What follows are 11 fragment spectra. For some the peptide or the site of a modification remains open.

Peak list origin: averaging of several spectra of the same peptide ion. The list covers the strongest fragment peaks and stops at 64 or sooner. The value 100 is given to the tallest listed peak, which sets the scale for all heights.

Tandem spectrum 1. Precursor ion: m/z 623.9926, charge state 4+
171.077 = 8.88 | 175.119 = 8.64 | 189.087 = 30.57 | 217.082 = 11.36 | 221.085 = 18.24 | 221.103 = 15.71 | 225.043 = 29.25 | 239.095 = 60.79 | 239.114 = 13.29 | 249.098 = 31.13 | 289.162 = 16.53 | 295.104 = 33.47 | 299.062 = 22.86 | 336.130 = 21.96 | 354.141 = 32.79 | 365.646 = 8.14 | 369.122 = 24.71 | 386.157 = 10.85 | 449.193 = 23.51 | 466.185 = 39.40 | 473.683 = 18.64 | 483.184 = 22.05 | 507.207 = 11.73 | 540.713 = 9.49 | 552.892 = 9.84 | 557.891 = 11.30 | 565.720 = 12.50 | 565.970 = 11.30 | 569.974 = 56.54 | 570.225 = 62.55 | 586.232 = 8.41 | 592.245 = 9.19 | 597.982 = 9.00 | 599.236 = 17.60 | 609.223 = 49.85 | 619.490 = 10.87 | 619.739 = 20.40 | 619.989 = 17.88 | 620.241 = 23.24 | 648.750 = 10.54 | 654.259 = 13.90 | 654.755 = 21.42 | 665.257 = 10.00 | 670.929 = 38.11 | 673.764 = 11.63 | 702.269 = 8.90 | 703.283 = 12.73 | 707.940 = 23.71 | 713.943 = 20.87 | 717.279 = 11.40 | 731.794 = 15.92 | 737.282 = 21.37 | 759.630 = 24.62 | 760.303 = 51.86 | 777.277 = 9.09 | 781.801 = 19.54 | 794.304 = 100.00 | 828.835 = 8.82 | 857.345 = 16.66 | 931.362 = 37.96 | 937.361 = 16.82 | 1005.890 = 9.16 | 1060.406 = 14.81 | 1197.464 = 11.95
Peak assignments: 175.119 -> y1 +R, 289.162 -> y3 +GG, 449.193 -> y4 +C[+57.0215], 609.223 -> y5 +C[+57.0215], 737.282 -> y6 +Q, 794.304 -> y7 +G, 931.362 -> y8 +H, 466.185 -> y8++, 1060.406 -> y9 +E, 1197.464 -> y10 +H, 599.236 -> y10++, 731.794 -> y12++ +HQ, 760.303 -> y13++ +G, 507.207 -> y13+++, 828.835 -> y14++ +H, 552.892 -> y14+++, 857.345 -> y15++ +G, 937.361 -> y16++ +C[+57.0215], 1005.890 -> y17++ +H, 670.929 -> y17+++, 713.943 -> y18+++ +E, 759.630 -> y19+++ +H, 569.974 -> y19++++, 217.082 -> b2 +SE, 354.141 -> b3 +H, 483.184 -> b4 +E, 620.241 -> b5 +H, 648.750 -> b11++, 717.279 -> b12++ +H, 781.801 -> b13++ +E, 586.232 -> b15+++ +HG, 777.277 -> y7-NH3, 654.259 -> y11-H2O++, 654.755 -> y11-NH3++, 336.130 -> b3-H2O, 189.087 -> a2, 592.245 -> a5, 619.490 -> precursor-H2O++++, 619.739 -> precursor-NH3++++, 570.225 -> y19++++ isotope, 619.989 -> precursor-NH3++++ isotope
Top hit: SEHEHC[+57.0215]GHGHQHEHGQC[+57.0215]C[+57.0215]GGR
Confidence: confident, 99%
Bonds covered: 17 of 20
From protein: Transcriptional regulator YqjI (yqjI, P64588)
Species: Escherichia coli
Order taken from the database: S1-E2, H10-Q11

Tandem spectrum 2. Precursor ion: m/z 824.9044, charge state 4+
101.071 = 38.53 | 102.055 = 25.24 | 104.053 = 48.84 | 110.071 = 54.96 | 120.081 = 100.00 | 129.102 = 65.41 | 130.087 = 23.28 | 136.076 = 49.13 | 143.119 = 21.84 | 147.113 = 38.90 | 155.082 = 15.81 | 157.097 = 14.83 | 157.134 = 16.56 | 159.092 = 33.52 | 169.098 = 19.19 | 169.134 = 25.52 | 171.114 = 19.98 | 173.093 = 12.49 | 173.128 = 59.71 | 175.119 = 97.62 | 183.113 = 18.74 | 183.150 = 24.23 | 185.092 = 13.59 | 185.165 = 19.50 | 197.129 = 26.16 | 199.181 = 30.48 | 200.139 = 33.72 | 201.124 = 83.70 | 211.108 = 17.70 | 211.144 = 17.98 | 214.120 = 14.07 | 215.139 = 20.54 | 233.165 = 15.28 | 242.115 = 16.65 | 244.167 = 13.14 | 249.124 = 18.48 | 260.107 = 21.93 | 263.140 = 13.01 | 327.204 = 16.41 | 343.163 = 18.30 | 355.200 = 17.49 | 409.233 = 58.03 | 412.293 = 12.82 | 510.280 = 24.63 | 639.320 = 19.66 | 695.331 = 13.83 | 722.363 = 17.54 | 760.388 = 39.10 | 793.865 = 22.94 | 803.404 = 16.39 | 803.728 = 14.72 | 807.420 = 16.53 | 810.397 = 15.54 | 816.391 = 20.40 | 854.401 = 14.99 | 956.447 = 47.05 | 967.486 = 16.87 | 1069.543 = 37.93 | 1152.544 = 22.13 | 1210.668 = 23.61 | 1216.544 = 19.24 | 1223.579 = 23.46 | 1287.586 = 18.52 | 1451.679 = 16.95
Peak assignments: 175.119 -> y1 +R, 409.233 -> y3 +PH, 510.280 -> y4 +T, 639.320 -> y5 +E, 1216.544 -> y10, 1287.586 -> y11 +A, 201.124 -> b2 +SL, 956.447 -> b9, 1069.543 -> b10 +I, 722.363 -> y6-CH4SO, 1152.544 -> y10-CH4SO, 1223.579 -> y11-CH4SO, 1451.679 -> y13-CH4SO, 183.113 -> b2-H2O, 173.128 -> a2, 343.163 -> internal-NLD, 101.071 -> Q immonium, 102.055 -> E immonium, 104.053 -> M immonium, 110.071 -> H immonium
Top hit: SLIAGHM[+15.9949]TEIMQLLNLDLADDSLM[+15.9949]ETPHR
Confidence: fairly confident, 85%
Bonds covered: 9 of 28
From protein: GTP cyclohydrolase 1 (folE, P0A6T5)
Species: Escherichia coli
Order taken from the database: S1-L2, I3-E9, M11-L18, D20-M24, P27-H28

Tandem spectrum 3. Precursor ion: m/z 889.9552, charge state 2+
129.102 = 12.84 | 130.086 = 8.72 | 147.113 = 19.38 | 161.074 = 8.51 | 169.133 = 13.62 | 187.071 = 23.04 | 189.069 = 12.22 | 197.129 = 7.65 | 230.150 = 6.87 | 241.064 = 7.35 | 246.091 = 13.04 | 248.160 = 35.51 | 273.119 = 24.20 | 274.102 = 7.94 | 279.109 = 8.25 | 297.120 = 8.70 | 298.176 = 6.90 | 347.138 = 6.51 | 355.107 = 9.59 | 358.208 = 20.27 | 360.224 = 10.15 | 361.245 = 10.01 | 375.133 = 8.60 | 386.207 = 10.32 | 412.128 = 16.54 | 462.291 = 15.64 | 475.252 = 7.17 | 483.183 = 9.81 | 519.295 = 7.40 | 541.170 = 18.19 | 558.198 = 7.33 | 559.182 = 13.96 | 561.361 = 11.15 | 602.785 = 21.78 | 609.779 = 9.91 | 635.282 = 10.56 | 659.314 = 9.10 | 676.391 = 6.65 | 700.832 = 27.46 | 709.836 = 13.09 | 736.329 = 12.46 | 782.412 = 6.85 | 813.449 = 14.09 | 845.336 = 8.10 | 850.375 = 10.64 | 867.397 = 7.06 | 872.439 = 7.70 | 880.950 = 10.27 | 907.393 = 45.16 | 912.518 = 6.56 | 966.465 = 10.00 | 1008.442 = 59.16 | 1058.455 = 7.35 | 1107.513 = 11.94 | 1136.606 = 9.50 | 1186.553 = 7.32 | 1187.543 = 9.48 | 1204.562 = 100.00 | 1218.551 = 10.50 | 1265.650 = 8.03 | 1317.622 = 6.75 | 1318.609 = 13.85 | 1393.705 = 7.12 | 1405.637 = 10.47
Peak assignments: 147.113 -> y1 +K, 248.160 -> y2 +T, 361.245 -> y3 +I, 462.291 -> y4 +T, 561.361 -> y5 +V, 676.391 -> y6 +D, 813.449 -> y7 +H, 912.518 -> y8 +V, 1136.606 -> y10 +SH, 1265.650 -> y11 +E, 1393.705 -> y12 +Q, 782.412 -> y14++ +GI, 273.119 -> b4, 386.207 -> b5 +I, 867.397 -> b9, 966.465 -> b10 +V, 1218.551 -> b12 +HD, 609.779 -> b12++, 1317.622 -> b13 +V, 659.314 -> b13++, 709.836 -> b14++ +T, 129.102 -> y1-H2O, 130.086 -> y1-NH3, 230.150 -> y2-H2O, 850.375 -> b9-NH3, 700.832 -> b14-H2O++, 358.208 -> a5, 880.950 -> precursor-H2O++
Top hit: SGAGIQESHVHDVTITK
Confidence: confident, 99%
Bonds covered: 13 of 16
From protein: Inosine-5'-monophosphate dehydrogenase (guaB, P0ADG7)
Species: Escherichia coli
Order taken from the database: S1-A3, S8-H9

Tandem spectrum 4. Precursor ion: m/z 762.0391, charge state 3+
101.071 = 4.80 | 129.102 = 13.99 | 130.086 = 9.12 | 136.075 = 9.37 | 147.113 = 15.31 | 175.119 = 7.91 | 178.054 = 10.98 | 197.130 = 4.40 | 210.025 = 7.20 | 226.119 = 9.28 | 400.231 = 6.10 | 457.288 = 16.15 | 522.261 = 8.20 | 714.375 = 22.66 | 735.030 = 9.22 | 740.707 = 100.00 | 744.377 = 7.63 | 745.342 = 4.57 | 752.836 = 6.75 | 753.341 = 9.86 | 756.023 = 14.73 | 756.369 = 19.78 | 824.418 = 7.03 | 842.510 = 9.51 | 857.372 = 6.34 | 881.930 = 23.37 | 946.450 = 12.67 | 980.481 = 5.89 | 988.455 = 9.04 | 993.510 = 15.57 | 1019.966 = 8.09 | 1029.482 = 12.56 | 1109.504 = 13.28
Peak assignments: 147.113 -> y1 +K, 522.261 -> y4 +EM[+15.9949]V, 857.372 -> y7 +GYD, 400.231 -> b6++, 714.375 -> b12++, 824.418 -> b14++ +GY, 881.930 -> b15++ +D, 946.450 -> b16++ +E, 1019.966 -> b17++ +M[+15.9949], 129.102 -> y1-H2O, 130.086 -> y1-NH3, 740.707 -> precursor-CH4SO+++, 756.369 -> precursor-NH3+++, 101.071 -> Q immonium, 136.075 -> Y immonium
Top hit: RPFRLEGVQTQDGYDEM[+15.9949]VK
Confidence: fairly confident, 90%
Bonds covered: 7 of 18
From protein: Intermembrane transport lipoprotein PqiC (pqiC, P0AB10)
Species: Escherichia coli
Order taken from the database: R1-E6, G7-D12, G13-Y14

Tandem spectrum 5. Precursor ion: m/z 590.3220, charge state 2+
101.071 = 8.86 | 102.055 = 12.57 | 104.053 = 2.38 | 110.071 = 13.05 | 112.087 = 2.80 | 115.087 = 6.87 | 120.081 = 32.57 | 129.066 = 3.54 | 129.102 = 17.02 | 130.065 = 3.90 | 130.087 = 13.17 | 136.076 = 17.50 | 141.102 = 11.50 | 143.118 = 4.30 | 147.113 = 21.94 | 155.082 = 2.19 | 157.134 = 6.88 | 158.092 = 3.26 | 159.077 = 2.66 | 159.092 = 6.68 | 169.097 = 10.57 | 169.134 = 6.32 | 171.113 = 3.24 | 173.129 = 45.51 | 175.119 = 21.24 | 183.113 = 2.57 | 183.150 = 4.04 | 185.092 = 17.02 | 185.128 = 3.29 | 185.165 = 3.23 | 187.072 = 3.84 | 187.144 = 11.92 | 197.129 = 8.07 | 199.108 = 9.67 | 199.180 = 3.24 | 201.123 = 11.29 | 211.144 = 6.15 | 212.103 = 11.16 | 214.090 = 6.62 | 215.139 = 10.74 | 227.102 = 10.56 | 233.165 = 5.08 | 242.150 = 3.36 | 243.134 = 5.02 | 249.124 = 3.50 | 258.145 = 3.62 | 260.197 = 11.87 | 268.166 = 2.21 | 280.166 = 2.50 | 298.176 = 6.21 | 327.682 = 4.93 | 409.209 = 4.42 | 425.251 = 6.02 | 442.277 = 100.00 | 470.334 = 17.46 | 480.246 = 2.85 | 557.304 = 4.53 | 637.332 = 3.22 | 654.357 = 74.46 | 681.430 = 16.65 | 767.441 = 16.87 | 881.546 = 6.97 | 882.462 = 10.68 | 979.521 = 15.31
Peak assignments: 175.119 -> y1 +R, 442.277 -> y4 +PVA, 557.304 -> y5 +D, 654.357 -> y6 +P, 327.682 -> y6++, 767.441 -> y7 +I, 882.462 -> y8 +D, 979.521 -> y9 +P, 201.123 -> b2 +SI, 298.176 -> b3 +P, 158.092 -> y1-NH3, 425.251 -> y4-NH3, 637.332 -> y6-NH3, 183.113 -> b2-H2O, 280.166 -> b3-H2O, 173.129 -> a2, 143.118 -> internal-VA-CO, 169.134 -> internal-PV-CO, 171.113 -> internal-VA, 183.150 -> internal-IP-CO, 197.129 -> internal-PV, 211.144 -> internal-IP, 268.166 -> internal-PVA, 409.209 -> internal-PDPV, 480.246 -> internal-PDPVA, 112.087 -> R-NH3 immonium
Top hit: SIPDIPDPVAR
Confidence: confident, 99%
Bonds covered: 7 of 10
From protein: Maltose operon periplasmic protein (malM, P03841)
Species: Escherichia coli
Order taken from the database: S1-I2, P8-A10

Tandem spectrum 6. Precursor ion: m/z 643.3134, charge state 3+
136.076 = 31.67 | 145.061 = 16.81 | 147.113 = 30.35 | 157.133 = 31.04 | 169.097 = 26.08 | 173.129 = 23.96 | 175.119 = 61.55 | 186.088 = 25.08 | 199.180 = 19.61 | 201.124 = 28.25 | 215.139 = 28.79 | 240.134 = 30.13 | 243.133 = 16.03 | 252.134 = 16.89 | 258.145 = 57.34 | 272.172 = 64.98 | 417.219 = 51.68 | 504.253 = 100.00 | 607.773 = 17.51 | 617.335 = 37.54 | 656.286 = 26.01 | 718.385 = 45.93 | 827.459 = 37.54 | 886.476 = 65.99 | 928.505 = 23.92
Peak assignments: 175.119 -> y1 +R, 417.219 -> y4 +GGQ, 504.253 -> y5 +S, 617.335 -> y6 +L, 718.385 -> y7 +T, 886.476 -> y9 +PA, 145.061 -> b2 +SG, 258.145 -> b3 +L, 240.134 -> b3-H2O, 169.097 -> internal-PA, 173.129 -> internal-LS-CO, 186.088 -> internal-GQ, 201.124 -> internal-LS, 215.139 -> internal-TL, 243.133 -> internal-LE
Top hit: SGLEGAFHQDPATLSGGQR
Confidence: fairly confident, 90%
Bonds covered: 8 of 18
From protein: Uncharacterized ABC transporter ATP-binding protein YnjD (ynjD, P76909)
Species: Escherichia coli
Order taken from the database: S1-G2, E4-D10, P11-A12, G16-Q18

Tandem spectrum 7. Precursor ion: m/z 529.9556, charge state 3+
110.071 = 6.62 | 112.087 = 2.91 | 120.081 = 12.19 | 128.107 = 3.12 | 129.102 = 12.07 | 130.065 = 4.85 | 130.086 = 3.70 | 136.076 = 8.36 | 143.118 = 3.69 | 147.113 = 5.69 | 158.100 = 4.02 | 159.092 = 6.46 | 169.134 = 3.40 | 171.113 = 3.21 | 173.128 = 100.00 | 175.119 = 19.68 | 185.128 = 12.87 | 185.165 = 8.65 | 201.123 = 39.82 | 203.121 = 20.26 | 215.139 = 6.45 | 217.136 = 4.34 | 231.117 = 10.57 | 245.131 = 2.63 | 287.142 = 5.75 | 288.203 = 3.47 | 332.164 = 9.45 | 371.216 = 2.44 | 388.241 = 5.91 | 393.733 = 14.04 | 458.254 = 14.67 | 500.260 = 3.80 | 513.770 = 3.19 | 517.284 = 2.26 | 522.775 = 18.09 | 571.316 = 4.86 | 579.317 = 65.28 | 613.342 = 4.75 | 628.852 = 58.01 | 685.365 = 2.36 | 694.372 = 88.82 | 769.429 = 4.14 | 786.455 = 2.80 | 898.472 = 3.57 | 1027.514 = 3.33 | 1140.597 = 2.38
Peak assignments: 175.119 -> y1 +R, 388.241 -> y3 +GR, 517.284 -> y4 +E, 786.455 -> y7 +GVI, 393.733 -> y7++, 458.254 -> y8++ +E, 522.775 -> y9++ +E, 579.317 -> y10++ +L, 628.852 -> y11++ +V, 694.372 -> y12++ +M, 201.123 -> b2 +SL, 332.164 -> b3 +M, 371.216 -> y3-NH3, 500.260 -> y4-NH3, 613.342 -> y5-NH3, 769.429 -> y7-NH3, 898.472 -> y8-NH3, 1027.514 -> y9-NH3, 513.770 -> y9-H2O++, 1140.597 -> y10-NH3, 685.365 -> y12-H2O++, 173.128 -> a2, 203.121 -> internal-MV-CO, 217.136 -> internal-LM-CO, 231.117 -> internal-MV, 245.131 -> internal-LM, 112.087 -> R-NH3 immonium
Top hit: SLMVLEEGVIEGRR
Confidence: confident, 99%
Bonds covered: 9 of 13
From protein: Magnesium-transporting ATPase, P-type 1 (mgtA, P0ABB8)
Species: Escherichia coli
Order taken from the database: S1-L2, G8-I10, G12-R13

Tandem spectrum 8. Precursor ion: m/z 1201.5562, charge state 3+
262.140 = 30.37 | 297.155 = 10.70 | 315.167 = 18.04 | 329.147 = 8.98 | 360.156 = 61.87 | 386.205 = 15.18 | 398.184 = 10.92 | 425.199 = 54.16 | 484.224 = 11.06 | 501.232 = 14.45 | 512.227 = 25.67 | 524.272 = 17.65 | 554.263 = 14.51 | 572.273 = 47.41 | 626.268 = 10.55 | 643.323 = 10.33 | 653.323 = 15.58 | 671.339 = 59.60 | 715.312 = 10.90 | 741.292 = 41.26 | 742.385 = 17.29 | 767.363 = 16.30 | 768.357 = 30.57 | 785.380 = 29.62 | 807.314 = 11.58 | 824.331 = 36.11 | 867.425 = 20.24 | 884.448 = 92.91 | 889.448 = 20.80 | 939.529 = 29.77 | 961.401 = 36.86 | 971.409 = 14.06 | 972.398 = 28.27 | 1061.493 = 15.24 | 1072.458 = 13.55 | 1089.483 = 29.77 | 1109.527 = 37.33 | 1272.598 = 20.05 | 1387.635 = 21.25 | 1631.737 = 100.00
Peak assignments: 262.140 -> y2 +DK, 425.199 -> y3 +Y, 524.272 -> y4 +V, 742.385 -> y6 +AF, 889.448 -> y7 +F, 1109.527 -> y9 +GY, 1272.598 -> y10 +Y, 1387.635 -> y11 +D, 1631.737 -> y13 +PF, 315.167 -> b4, 386.205 -> b5 +A, 501.232 -> b6 +D, 572.273 -> b7 +A, 671.339 -> b8 +V, 785.380 -> b9 +N, 884.448 -> b10 +V, 297.155 -> b4-H2O, 554.263 -> b7-H2O, 653.323 -> b8-H2O, 767.363 -> b9-H2O, 768.357 -> b9-NH3, 867.425 -> b10-NH3, 329.147 -> internal-AADA, 360.156 -> internal-PFD, 398.184 -> internal-PGGW, 512.227 -> internal-PGGWN, 626.268 -> internal-PGGWNN
Top hit: SGVAADAVNVPGGWNNDTFVPFDYGYFAFVYDK
Confidence: confident, 99%
Bonds covered: 16 of 32
From protein: Thiamine-binding periplasmic protein (thiB, P31550)
Species: Escherichia coli
Order taken from the database: S1-A4, P11-V20, P21-F22, G25-Y26, A28-F29, D32-K33

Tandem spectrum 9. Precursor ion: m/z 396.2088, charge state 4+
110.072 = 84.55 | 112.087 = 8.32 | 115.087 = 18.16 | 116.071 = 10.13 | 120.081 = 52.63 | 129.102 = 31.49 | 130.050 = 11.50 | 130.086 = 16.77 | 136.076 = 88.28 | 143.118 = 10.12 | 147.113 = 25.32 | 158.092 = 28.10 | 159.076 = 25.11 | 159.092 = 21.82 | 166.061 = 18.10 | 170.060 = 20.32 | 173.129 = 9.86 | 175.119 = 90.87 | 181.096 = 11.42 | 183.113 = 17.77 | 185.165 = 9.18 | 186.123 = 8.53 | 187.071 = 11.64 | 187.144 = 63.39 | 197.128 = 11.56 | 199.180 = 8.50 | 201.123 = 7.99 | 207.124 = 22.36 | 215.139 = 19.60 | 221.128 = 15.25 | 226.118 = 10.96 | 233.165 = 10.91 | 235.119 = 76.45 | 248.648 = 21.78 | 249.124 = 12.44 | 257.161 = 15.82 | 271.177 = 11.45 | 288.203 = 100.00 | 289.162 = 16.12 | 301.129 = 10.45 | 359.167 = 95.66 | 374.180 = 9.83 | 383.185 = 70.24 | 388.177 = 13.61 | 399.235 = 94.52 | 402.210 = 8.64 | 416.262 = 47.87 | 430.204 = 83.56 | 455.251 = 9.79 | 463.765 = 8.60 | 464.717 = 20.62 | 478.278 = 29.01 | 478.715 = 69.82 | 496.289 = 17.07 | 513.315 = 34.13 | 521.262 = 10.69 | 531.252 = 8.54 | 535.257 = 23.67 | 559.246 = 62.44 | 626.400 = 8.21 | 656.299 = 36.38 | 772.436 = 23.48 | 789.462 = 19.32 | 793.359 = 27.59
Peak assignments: 175.119 -> y1 +R, 288.203 -> y2 +L, 416.262 -> y3 +Q, 513.315 -> y4 +P, 257.161 -> y4++, 626.400 -> y5 +L, 789.462 -> y6 +Y, 463.765 -> y7++ +H, 359.167 -> b3 +RSD, 430.204 -> b4 +A, 559.246 -> b5 +E, 656.299 -> b6 +P, 793.359 -> b7 +H, 478.715 -> b8++ +Y, 535.257 -> b9++ +L, 158.092 -> y1-NH3, 271.177 -> y2-NH3, 399.235 -> y3-NH3, 496.289 -> y4-NH3, 248.648 -> y4-NH3++, 772.436 -> y6-NH3, 455.251 -> y7-NH3++, 388.177 -> b7-H2O++, 402.210 -> a4, 531.252 -> a5, 159.076 -> internal-DA-CO, 187.071 -> internal-DA, 207.124 -> internal-PH-CO, 226.118 -> internal-PQ, 235.119 -> internal-PH, 301.129 -> internal-HY, 110.072 -> H immonium, 112.087 -> R-NH3 immonium, 136.076 -> Y immonium
Top hit: RSDAEPHYLPQLR
Confidence: confident, 99%
Bonds covered: 10 of 12
From protein: Cell division topological specificity factor (minE, P0A734)
Species: Escherichia coli
Order taken from the database: R1-D3

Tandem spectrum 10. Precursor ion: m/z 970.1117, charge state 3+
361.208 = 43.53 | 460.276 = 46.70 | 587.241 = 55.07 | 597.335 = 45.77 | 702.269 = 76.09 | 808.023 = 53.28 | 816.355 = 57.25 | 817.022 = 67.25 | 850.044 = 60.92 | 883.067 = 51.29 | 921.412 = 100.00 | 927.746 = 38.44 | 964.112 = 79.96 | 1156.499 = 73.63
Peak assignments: 361.208 -> y3 +VDK, 460.276 -> y4 +V, 597.335 -> y5 +H, 587.241 -> b5, 702.269 -> b6 +D, 816.355 -> b14++, 1156.499 -> b21++, 964.112 -> precursor-H2O+++
Top hit: RGEEDDTSGHYLRDSAQEAGHHVVDK
Confidence: tentative, 60%

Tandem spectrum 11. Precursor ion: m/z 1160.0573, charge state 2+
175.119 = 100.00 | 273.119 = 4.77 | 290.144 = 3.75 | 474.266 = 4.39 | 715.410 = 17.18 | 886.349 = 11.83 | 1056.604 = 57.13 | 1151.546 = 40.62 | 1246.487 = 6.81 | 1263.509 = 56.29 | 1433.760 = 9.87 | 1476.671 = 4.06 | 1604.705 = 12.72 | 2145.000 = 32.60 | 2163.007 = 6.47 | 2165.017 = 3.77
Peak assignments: 175.119 -> y1 +R, 290.144 -> y2 +D, 474.266 -> y4 +AI, 715.410 -> y6 +QL, 1056.604 -> y9 +IVE, 1433.760 -> y12 +YVD, 2163.007 -> y18, 886.349 -> b7, 1263.509 -> b10 +YVD, 1604.705 -> b13 +IVE, 2145.000 -> b18, 273.119 -> y2-NH3, 1246.487 -> b10-NH3, 1151.546 -> precursor-NH3++
Top hit: RYYGGC[+57.0215]EYVDIVEQLAIDR
Confidence: fairly confident, 90%
Bonds covered: 7 of 18
From protein: Serine hydroxymethyltransferase (glyA, P0A825)
Species: Escherichia coli
Order taken from the database: Y2-E7, Y8-D10, I11-E13, Q14-L15, A16-I17

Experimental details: This sample is of Escherichia coli origin. The peptide ions were fragmented by HCD.